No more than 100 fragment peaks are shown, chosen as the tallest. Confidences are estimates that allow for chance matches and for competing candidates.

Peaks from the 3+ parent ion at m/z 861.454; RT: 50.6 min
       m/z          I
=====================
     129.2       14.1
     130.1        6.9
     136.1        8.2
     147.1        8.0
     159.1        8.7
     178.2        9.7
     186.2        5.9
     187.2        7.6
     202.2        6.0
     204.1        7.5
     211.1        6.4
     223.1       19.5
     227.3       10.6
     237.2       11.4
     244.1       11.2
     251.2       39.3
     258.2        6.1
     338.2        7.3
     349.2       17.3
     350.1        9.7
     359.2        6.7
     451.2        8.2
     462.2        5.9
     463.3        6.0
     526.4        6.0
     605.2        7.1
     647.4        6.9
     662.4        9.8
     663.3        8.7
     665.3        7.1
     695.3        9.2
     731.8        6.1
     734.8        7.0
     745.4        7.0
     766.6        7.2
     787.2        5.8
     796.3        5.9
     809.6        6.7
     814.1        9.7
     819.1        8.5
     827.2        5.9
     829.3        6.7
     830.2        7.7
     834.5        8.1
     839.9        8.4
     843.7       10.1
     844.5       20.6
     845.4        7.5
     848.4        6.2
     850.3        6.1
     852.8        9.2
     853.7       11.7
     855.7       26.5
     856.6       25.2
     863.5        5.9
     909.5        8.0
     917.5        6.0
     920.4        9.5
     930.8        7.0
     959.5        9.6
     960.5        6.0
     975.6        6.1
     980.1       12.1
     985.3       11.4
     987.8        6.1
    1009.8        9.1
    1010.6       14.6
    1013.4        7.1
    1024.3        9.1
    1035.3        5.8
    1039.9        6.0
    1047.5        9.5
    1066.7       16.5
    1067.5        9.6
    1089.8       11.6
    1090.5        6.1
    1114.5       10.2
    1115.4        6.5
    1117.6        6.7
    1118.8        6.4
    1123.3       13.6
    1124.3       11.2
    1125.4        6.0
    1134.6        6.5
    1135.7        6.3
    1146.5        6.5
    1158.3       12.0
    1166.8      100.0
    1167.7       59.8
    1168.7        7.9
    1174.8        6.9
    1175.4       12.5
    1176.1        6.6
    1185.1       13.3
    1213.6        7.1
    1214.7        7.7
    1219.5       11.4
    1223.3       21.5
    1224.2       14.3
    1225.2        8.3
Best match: HLSLLTTLSNRVCSQYAAYGEKK
Estimated probability: 0.99
Close rivals: none close
Elemental formula: C113H184N32O35S; Share of listed intensity explained: 30%; Backbone bonds with an ion: 9 of 22; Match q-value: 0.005; Protein: Vitamin D-binding protein (GC, P02774); Location: 208-230; Precursor neutral mass: 2581.340 Da
What each peak is: 147.1 is y1 +K; 695.3 is y6; 852.8 is y15 2+; 959.5 is y17 2+ +TL; 1066.7 is y19 2+ +LT; 1123.3 is y20 2+ +L; 1166.8 is y21 2+ +S; 1223.3 is y22 2+ +L; 251.2 is b2 +HL; 338.2 is b3 +S; 451.2 is b4 +L; 980.1 is b18 2+; 258.2 is y2-NH3; 647.4 is b6-H2O; 223.1 is a2; 855.7 is prec-H2O 3+; 136.1 is imm(Y)

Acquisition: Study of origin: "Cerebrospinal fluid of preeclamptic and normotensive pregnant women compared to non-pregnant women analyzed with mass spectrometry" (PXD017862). The material is from Homo sapiens. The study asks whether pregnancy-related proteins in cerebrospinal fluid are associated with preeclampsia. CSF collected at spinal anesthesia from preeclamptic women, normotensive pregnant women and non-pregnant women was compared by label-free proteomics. Sample details: material: cerebrospinal fluid. The peptides result from digestion with trypsin. Spectra were acquired by HCD fragmentation; the instrument was Orbitrap Fusion Lumos. Expect fragment mass errors of up to 0.5 m/z.